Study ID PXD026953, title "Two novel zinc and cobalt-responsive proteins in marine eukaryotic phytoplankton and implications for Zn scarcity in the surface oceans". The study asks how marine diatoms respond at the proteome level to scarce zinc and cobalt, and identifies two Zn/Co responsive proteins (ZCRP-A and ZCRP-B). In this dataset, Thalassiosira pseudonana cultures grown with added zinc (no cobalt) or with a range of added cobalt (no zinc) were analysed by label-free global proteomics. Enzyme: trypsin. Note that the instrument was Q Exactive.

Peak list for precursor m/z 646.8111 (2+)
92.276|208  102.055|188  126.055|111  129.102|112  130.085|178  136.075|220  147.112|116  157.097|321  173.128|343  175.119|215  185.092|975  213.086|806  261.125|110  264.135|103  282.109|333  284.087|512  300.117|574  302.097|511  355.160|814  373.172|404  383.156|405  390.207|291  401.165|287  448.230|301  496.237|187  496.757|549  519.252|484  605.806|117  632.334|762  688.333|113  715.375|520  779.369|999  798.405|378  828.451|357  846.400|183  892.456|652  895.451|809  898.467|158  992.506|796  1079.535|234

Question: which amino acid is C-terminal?
Arginine, i.e. R.

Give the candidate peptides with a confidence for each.
  EGDVIM[Oxidation]LENTR 99%

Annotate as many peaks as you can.
175.119 is y1, 390.207 is y3, 519.252 is y4, 632.334 is y5, 779.369 is y6, 892.456 is y7, 302.097 is b3, 401.165 is b4, 715.375 is y6-CH4SO, 828.451 is y7-CH4SO, 284.087 is b3-H2O, 383.156 is b4-H2O, 496.237 is b5-H2O, 102.055 is a1, 373.172 is a4